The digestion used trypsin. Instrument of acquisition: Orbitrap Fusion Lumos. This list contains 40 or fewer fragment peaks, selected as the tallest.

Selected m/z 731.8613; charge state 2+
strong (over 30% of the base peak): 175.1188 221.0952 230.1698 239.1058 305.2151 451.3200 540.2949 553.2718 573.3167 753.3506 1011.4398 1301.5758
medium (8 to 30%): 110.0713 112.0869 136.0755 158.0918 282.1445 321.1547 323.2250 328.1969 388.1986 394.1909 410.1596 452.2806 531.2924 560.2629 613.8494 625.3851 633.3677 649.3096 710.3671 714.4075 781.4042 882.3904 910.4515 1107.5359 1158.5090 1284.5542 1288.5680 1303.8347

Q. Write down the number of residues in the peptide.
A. Residues: 9.

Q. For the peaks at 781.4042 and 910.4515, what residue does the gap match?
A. A residue mass of 129.0426, that of glutamate (E), matches the observed gap of 129.0473.

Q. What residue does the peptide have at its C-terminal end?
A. R, arginine.

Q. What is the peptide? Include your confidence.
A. (tmtpro)-FEEAEQSYR (confidence 99%)

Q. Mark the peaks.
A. y1 175.1188, y4 553.2718, y6 753.3506, y7 882.3904, y8 1011.4398, b1 452.2806, b3 710.3671, b4 781.4042, b5 910.4515, y1-NH3 158.0918, y2-NH3 321.1547, b7-H2O 1107.5359, imm(R-NH3) 112.0869, imm(Y) 136.0755, intact tag 305.2151

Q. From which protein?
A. Protein O-mannosyl-transferase TMTC4 (Tmtc4, Q8BG19), residues 566 to 574.

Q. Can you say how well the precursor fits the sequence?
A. From the calculated m/z, 731.8603, an error of +1.4 ppm follows.

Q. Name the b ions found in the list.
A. b1, b3, b4 and b5.